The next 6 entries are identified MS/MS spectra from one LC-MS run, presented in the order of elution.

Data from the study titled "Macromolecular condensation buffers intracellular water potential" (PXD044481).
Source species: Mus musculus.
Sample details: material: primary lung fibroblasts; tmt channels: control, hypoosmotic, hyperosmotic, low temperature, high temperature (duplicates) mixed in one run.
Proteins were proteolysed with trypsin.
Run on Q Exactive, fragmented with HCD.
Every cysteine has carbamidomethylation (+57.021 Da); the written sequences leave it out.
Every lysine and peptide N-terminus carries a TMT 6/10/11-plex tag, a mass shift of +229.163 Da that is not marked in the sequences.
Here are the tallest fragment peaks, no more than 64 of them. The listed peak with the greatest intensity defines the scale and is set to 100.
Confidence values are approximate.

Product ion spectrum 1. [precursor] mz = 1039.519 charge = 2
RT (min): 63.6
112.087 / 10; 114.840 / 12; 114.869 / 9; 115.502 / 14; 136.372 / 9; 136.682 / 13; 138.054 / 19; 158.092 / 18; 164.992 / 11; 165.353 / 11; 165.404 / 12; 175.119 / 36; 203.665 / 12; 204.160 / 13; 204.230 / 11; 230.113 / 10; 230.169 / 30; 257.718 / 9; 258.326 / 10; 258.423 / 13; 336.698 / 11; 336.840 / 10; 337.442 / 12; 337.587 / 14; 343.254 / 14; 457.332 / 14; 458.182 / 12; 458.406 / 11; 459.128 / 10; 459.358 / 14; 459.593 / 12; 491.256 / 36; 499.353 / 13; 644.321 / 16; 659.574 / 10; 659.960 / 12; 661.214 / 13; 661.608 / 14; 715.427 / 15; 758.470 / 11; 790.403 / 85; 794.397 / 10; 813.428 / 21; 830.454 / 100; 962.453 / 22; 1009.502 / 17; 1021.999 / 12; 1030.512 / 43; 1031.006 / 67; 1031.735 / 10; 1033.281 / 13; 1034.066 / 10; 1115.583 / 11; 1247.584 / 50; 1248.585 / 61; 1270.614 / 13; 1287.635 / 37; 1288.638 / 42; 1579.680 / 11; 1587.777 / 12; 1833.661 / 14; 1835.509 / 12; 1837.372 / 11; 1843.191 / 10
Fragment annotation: 175.119 (y(1)), 491.256 (y(4)), 790.403 (y(7)), 962.453 (y(9)), 1247.584 (y(12)), 343.254 (b(1)), 499.353 (b(2)), 715.427 (b(4)), 830.454 (b(5)), 1115.583 (b(8)), 1287.635 (b(10)), 644.321 (b(10)^2), 158.092 (y(1)-17), 813.428 (b(5)-17), 1270.614 (b(10)-17), 1030.512 (precursor-17^2), 230.113 (internal TQ), 112.087 (Imm-R-17), 230.169 (intact tag), 1031.006 (precursor-17^2 iso1), 1248.585 (y(12) iso1), 1288.638 (b(10) iso1)
Possible peptides:
1) LRSEDGVEGDLGETQSR as its M+1 isotope [0.99]
Share of listed intensity explained: 60%; Backbone bonds with an ion: 8 of 16; Protein match: AHNAK nucleoprotein (Ahnak, E9Q616); Measured neutral mass: 2077.023 Da (M+1 peak)

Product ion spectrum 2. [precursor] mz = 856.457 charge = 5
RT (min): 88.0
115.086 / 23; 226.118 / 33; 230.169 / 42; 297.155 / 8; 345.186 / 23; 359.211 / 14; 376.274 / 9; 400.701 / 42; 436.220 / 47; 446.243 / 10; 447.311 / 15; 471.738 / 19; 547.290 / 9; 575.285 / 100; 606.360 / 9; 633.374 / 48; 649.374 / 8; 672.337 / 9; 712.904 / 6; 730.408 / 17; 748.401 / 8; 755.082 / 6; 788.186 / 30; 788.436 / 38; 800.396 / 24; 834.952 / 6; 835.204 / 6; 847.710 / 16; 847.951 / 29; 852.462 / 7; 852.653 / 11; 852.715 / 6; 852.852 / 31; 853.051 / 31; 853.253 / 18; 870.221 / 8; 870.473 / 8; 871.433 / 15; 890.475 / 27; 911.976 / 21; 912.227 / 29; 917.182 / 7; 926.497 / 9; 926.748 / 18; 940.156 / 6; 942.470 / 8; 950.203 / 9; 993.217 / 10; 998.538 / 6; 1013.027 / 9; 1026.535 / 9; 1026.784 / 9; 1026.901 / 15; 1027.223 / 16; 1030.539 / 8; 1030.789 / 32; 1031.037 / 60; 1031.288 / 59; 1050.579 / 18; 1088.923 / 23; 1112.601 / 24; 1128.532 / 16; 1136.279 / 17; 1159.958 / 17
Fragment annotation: 376.274 (y(1)), 447.311 (y(2)), 633.374 (y(4)), 748.401 (y(5)), 890.475 (y(7)), 730.408 (y(10)^2), 606.360 (y(11)^3), 649.374 (y(12)^3), 755.082 (y(15)^3), 917.182 (y(17)^3), 950.203 (y(18)^3), 993.217 (y(19)^3), 1026.901 (y(20)^3), 1050.579 (y(21)^3), 1088.923 (y(22)^3), 1112.601 (y(23)^3), 1136.279 (y(24)^3), 1159.958 (y(25)^3), 359.211 (b(1)), 446.243 (b(2)), 575.285 (b(3)), 672.337 (b(4)), 800.396 (b(5)), 871.433 (b(6)), 942.470 (b(7)), 1128.532 (b(9)), 940.156 (b(20)^3), 547.290 (a(3)), 852.653 (precursor-18^5), 852.852 (precursor-17^5), 226.118 (internal PQ), 297.155 (internal PQA), 230.169 (intact tag), 853.051 (precursor-17^5 iso1), 853.253 (precursor-17^5 iso2)
Possible peptides:
1) ESEPQAAADATEVKESTEEKPKDAADGEAK as its M+1 isotope [0.99]
Share of listed intensity explained: 53%; Backbone bonds with an ion: 22 of 29; Protein match: Brain acid soluble protein 1 (Basp1, Q91XV3); Measured neutral mass: 4277.249 Da (M+1 peak)

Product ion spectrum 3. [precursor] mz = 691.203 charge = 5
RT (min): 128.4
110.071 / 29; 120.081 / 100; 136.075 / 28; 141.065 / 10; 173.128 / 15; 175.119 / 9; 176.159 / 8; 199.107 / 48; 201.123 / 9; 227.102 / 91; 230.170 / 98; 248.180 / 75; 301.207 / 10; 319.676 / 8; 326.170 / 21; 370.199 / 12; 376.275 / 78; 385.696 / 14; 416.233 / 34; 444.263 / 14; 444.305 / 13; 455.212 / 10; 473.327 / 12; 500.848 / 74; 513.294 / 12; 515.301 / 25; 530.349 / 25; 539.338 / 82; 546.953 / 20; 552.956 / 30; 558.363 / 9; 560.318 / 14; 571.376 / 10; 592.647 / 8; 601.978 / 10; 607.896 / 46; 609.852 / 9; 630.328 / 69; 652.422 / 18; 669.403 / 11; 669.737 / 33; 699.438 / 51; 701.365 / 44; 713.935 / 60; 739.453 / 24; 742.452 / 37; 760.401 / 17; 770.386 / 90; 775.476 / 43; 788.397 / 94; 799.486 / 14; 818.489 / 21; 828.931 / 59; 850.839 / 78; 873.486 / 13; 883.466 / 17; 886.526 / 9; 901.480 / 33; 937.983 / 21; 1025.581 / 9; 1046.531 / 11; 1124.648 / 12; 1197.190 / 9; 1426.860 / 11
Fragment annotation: 376.275 (y(1)), 473.327 (y(2)), 530.349 (y(3)), 444.305 (y(4)^2), 500.848 (y(5)^2), 558.363 (y(6)^2), 607.896 (y(7)^2), 1426.860 (y(9)), 713.935 (y(9)^2), 699.438 (y(14)^3), 742.452 (y(15)^3), 775.476 (y(16)^3), 818.489 (y(17)^3), 850.839 (y(18)^3), 301.207 (b(1)), 416.233 (b(2)), 515.301 (b(3)), 630.328 (b(4)), 701.365 (b(5)), 788.397 (b(6)), 901.480 (b(7)), 770.386 (b(6)-18), 883.466 (b(7)-18), 760.401 (a(6)), 873.486 (a(7)), 173.128 (internal SL-28), 199.107 (internal PE-28), 201.123 (internal SL), 227.102 (internal PE), 326.170 (internal PEV), 455.212 (internal PEVE), 571.376 (internal GGVK), 230.170 (intact tag)
Possible peptides:
1) ADVDASLPEVEGGVKVPDVDIKGPK as its M+1 isotope [0.99]
Share of listed intensity explained: 64%; Backbone bonds with an ion: 19 of 24; Protein match: AHNAK nucleoprotein (Ahnak, E9Q616); Measured neutral mass: 3450.979 Da (M+1 peak)

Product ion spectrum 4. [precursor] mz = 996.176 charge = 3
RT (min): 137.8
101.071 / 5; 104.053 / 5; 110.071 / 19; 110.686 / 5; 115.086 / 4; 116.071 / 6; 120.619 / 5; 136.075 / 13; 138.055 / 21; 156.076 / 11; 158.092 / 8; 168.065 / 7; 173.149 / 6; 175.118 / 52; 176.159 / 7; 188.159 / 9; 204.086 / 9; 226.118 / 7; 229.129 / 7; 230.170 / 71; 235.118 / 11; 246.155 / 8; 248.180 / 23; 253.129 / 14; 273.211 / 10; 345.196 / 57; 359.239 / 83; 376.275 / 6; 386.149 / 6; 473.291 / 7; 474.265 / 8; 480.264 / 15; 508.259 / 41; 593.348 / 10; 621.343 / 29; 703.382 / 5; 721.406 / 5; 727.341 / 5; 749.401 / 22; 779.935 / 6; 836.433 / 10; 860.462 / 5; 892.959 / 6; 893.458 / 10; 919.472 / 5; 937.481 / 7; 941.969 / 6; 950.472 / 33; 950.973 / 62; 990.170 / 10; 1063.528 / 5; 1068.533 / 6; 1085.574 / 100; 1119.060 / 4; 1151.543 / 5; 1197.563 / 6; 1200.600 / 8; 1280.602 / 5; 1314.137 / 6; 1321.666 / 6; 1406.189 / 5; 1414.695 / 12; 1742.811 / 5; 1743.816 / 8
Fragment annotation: 175.118 (y(1)), 246.155 (y(2)), 359.239 (y(3)), 474.265 (y(4)), 860.462 (y(7)), 1085.574 (y(9)), 1200.600 (y(10)), 345.196 (b(1)), 508.259 (b(2)), 621.343 (b(3)), 749.401 (b(4)), 836.433 (b(5)), 937.481 (b(6)), 1197.563 (b(8)), 892.959 (b(11)^2), 950.472 (b(12)^2), 158.092 (y(1)-17), 229.129 (y(2)-17), 919.472 (b(6)-18), 1280.602 (b(9)-18), 480.264 (a(2)), 593.348 (a(3)), 721.406 (a(4)), 226.118 (internal PQ), 386.149 (internal PQC), 473.291 (internal KD), 703.382 (internal TEKD), 727.341 (internal PQCLLD), 101.071 (Imm-Q), 104.053 (Imm-M), 136.075 (Imm-Y), 230.170 (intact tag), 893.458 (b(11)^2 iso1), 950.973 (b(12)^2 iso1)
Possible peptides:
1) DYIQSTMETEKDPQCLLDLAR as its M+2 isotope [0.99]
Share of listed intensity explained: 74%; Backbone bonds with an ion: 14 of 20; Measured neutral mass: 2985.506 Da (M+2 peak)

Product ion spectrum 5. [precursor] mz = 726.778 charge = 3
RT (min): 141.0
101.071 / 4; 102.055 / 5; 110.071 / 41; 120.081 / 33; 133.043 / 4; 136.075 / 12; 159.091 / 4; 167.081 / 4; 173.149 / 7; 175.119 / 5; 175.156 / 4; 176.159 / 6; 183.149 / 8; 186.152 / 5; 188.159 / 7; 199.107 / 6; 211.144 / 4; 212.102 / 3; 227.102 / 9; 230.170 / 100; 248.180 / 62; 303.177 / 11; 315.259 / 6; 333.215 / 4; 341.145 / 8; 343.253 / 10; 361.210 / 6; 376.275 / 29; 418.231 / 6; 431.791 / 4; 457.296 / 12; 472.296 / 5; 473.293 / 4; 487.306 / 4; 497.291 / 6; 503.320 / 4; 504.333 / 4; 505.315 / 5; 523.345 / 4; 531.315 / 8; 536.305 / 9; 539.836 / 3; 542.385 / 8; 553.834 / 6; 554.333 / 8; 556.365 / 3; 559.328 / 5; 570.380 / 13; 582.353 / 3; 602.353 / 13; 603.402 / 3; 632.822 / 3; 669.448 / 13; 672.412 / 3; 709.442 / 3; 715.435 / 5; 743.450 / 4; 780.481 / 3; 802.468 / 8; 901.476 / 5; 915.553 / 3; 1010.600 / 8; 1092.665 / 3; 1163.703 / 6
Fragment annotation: 376.275 (y(1)), 505.315 (y(2)), 431.791 (y(3)^2), 1092.665 (y(5)), 1163.703 (y(6)), 582.353 (y(6)^2), 361.210 (b(1)), 418.231 (b(2)), 531.315 (b(3)), 602.353 (b(4)), 715.435 (b(5)), 802.468 (b(6)), 915.553 (b(7)), 487.306 (y(2)-18), 333.215 (a(1)), 503.320 (a(3)), 102.055 (Imm-E), 230.170 (intact tag)
Possible peptides:
1) MGLAISLVATEKEK as its M+1 isotope [0.99]
Share of listed intensity explained: 35%; Backbone bonds with an ion: 12 of 13; Protein match: ATP-dependent RNA helicase DDX1 (Ddx1, Q91VR5); Measured neutral mass: 2177.312 Da (M+1 peak)

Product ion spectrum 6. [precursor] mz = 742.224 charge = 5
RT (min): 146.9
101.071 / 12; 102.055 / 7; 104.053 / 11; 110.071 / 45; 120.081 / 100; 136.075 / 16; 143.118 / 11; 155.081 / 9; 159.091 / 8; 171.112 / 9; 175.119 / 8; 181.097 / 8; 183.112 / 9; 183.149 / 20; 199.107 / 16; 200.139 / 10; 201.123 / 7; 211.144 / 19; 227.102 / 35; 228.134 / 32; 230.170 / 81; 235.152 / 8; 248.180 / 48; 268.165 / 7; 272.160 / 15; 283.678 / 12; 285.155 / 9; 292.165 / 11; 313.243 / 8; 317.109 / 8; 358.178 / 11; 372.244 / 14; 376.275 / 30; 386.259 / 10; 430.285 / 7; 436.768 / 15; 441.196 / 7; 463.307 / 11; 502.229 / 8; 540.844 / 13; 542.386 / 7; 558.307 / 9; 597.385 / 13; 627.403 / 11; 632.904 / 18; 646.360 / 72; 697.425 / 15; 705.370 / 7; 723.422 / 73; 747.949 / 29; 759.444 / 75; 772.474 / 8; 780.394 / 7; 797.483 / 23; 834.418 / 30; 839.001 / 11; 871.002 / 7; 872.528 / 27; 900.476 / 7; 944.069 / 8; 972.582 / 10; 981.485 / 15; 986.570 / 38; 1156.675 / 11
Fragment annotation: 376.275 (y(1)), 463.307 (y(2)), 723.422 (y(4)), 540.844 (y(5)^2), 597.385 (y(6)^2), 632.904 (y(7)^2), 697.425 (y(8)^2), 747.949 (y(9)^2), 797.483 (y(10)^2), 871.002 (y(11)^2), 430.285 (b(2)), 646.360 (b(4)), 759.444 (b(5)), 872.528 (b(6)), 986.570 (b(7)), 1156.675 (b(9)), 839.001 (y(11)-64^2), 228.134 (internal GIG), 268.165 (internal LGP), 285.155 (internal NIG), 317.109 (internal GGSD), 358.178 (internal PLM[Oxidation]), 542.386 (internal ALK), 102.055 (Imm-E), 104.053 (Imm-M), 136.075 (Imm-Y), 230.170 (intact tag)
Possible peptides:
1) SITDIINIGIGGSDLGPLM[Oxidation]VTEALKPYSK as its M+1 isotope [0.95]
Share of listed intensity explained: 53%; Backbone bonds with an ion: 16 of 28; Measured neutral mass: 3706.084 Da (M+1 peak)